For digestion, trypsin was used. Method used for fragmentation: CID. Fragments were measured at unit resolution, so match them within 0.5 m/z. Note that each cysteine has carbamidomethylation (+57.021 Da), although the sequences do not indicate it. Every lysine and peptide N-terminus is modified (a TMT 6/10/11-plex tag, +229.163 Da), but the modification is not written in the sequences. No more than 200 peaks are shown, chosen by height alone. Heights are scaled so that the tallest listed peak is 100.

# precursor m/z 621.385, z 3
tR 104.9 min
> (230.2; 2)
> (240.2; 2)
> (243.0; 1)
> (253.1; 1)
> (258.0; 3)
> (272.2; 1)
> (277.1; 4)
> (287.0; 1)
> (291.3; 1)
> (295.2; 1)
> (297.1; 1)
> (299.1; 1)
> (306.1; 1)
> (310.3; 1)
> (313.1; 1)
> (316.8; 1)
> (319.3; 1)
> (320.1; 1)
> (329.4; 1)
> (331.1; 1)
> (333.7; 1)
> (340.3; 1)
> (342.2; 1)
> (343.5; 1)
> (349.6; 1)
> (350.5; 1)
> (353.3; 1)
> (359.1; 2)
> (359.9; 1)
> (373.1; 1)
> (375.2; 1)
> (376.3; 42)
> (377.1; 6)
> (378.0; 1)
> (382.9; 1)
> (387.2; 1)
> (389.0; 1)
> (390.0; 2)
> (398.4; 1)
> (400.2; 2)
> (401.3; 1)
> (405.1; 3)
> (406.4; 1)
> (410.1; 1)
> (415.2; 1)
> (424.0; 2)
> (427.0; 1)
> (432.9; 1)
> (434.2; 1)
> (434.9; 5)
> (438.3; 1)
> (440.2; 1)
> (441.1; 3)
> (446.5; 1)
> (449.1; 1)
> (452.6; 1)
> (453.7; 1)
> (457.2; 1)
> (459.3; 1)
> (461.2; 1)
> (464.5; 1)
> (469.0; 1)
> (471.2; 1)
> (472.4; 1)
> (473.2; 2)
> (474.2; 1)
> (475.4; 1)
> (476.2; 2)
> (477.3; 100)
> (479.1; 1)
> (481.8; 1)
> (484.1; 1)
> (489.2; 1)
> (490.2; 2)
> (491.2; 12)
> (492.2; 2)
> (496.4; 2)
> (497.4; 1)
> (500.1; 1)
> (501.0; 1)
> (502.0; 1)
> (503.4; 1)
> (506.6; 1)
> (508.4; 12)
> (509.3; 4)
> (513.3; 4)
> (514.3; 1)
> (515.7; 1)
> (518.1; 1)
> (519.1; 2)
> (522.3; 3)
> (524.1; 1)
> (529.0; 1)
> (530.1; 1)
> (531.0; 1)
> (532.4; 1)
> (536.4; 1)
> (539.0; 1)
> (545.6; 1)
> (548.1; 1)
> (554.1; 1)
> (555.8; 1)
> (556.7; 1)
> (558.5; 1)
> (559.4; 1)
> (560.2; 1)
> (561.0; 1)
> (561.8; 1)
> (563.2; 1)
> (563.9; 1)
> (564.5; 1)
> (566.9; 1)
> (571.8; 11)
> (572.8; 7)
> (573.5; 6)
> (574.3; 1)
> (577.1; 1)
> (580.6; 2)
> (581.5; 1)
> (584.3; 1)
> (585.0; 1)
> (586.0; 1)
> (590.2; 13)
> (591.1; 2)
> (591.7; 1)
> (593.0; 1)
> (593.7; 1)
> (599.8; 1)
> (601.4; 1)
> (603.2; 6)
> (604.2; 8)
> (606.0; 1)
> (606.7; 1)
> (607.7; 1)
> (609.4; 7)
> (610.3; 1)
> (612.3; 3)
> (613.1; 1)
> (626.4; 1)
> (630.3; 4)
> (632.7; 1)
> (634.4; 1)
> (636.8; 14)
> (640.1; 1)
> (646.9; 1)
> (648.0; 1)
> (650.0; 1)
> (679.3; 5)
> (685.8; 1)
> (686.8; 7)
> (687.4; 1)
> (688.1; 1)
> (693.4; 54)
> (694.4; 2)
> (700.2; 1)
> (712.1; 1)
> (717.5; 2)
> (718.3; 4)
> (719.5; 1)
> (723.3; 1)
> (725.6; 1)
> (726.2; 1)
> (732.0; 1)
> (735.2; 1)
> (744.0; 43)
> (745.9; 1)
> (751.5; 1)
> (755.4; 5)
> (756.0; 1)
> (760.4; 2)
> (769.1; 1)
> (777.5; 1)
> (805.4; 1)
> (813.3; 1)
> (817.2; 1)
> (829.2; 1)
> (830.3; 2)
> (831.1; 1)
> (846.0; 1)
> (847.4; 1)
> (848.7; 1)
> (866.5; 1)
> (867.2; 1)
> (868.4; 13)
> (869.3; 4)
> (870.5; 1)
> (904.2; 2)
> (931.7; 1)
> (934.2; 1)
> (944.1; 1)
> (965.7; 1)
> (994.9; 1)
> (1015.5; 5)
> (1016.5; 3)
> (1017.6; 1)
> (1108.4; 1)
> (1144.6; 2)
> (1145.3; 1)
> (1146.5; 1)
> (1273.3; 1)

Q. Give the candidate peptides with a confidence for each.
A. VLALELFEQITK
ID confidence: 0.99
Runners-up: none found

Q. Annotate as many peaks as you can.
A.
y1	376.3
y2	477.3
y3	590.2
y4	718.3
b3	513.3
b5	755.4
b6	868.4
b6++	434.9
b7	1015.5
b7++	508.4
b9++	636.8
b10++	693.4
b11++	744.0
y1 M+1	377.1
b3 M+1	514.3
y3 M+1	591.1
y4 M+1	719.5
b6 M+1	869.3
b7 M+1	1016.5

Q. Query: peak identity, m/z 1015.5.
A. m/z 1015.5 represents b7, namely the first 7 residues (VLALELF), charge 1+.

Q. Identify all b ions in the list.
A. b3, b5, b6, b7, b9, b10 and b11.

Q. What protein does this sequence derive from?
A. Interferon-induced, double-stranded RNA-activated protein kinase (EIF2AK2, P19525), residues 389 to 400.